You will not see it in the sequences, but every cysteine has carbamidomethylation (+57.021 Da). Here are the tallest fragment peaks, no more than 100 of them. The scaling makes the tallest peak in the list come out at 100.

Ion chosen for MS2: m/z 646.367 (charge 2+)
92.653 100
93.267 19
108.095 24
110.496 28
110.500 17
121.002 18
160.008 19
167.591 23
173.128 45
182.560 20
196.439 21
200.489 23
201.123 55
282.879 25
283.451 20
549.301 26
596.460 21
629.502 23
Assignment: SILSLQTPTGFK
How sure: 0.60
Lower-ranked matches: none of these, probability 0.40
Precursor neutral mass: 1290.719 Da
Peak identities: [(173.128, "a2"), (201.123, "b2"), (549.301, "y5")]

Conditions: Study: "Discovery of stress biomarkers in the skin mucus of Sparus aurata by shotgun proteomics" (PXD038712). The sample was obtained from Sparus aurata. Digestion of the proteins employed trypsin. Note that the instrument was Q Exactive.